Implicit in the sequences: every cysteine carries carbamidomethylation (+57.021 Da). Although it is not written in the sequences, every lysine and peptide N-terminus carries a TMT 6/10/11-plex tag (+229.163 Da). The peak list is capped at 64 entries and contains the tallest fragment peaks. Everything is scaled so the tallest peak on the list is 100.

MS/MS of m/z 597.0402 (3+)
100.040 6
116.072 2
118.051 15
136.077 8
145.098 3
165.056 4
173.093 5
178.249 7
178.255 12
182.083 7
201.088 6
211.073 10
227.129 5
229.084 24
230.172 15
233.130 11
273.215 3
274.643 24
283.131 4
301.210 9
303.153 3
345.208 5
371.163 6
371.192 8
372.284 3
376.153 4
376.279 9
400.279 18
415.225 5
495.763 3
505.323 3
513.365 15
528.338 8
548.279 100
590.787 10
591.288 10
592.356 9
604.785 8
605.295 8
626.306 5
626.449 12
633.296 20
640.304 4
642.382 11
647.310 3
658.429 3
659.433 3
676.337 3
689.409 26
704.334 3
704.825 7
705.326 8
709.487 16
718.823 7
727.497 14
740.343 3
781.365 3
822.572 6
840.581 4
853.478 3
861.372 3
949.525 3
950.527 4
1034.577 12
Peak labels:
376.279  y1
505.323  y2
592.356  y3
689.409  y4
345.208  y4²⁺
949.525  y6
301.210  b1
400.279  b2
513.365  b3
626.449  b4
727.497  b5
840.581  b6
709.487  b5-H2O
822.572  b6-H2O
273.215  a1
372.284  a2
136.077  Y immonium
230.172  whole tag
Possible identities:
1) AVILTLPYPSEK [0.99]
PTMs: only the fixed ones
Molecular formula: C79[13C]8H143N15[15N]2O22
Precursor mass error: +10.3 ppm
Bonds covered: 10 of 11
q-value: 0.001
Protein: Nuclease SbcCD subunit D (sbcD, B8FW37)
Organism: Desulfitobacterium hafniense
Observed mass: 1788.099 Da
Order taken from the database: P7-Y8

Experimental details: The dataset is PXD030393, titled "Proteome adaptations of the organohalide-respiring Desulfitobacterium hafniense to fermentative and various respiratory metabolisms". Species of origin: Desulfitobacterium hafniense DCB-2. Recorded for this sample: strain: DCB-2; material: cells; extract: OFF-Gel peptide fraction; fraction: 06. Digestion was done with trypsin. Recorded with HCD fragmentation (instrument: Orbitrap Fusion Lumos).